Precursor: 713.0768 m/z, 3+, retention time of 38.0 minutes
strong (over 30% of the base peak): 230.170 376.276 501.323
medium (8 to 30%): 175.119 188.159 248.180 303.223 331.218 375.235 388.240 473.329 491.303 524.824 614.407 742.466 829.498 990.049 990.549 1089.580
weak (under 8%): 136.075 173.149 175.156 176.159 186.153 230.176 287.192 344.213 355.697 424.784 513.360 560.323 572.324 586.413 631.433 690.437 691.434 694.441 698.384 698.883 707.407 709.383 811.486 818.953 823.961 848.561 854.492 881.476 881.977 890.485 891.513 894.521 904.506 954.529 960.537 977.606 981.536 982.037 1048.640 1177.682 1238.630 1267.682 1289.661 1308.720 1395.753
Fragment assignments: 376.276 is y1 +K[TMT6plex], 491.303 is y2 +D, 848.561 is y3 +K[TMT6plex], 424.784 is y3²⁺, 977.606 is y4 +E, 1048.640 is y5 +A, 524.824 is y5²⁺, 1177.682 is y6 +E, 1308.720 is y7 +M, 1395.753 is y8 +S, 698.384 is y8²⁺, 818.953 is y10²⁺ +LQ, 331.218 is b1 +[TMT6plex]-T, 388.240 is b2 +G, 501.323 is b3 +L, 614.407 is b4 +L, 742.466 is b5 +Q, 829.498 is b6 +S, 960.537 is b7 +M, 1089.580 is b8 +E, 1289.661 is b10 +AE, 823.961 is b11²⁺ +K[TMT6plex], 881.476 is b12²⁺ +D, 811.486 is b6-H2O, 303.223 is a1, 473.329 is a3, 586.413 is a4, 707.407 is p-NH3³⁺, 230.170 is tag ion, 698.883 is y8²⁺ iso1, 881.977 is b12²⁺ iso1
Rank 1: [TMT6plex]-TGLLQSMEAEK[TMT6plex]DK[TMT6plex]
Posterior probability: 99%
Competing matches: -
Modified residues: a TMT 6/10/11-plex tag on the N-terminus, a TMT 6/10/11-plex tag on K11 and a TMT 6/10/11-plex tag on K13
Monoisotopic mass: 2136.2069 Da
Cleavages seen: 12 of 12
Neutral mass: 2136.209 Da
Order not fixed by the main ion series: none

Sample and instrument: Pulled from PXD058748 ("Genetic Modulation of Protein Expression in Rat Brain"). Species of origin: Rattus norvegicus. Sample details: material: whole brain. Proteins were subjected to digestion with trypsin. Acquired on Orbitrap Fusion with HCD.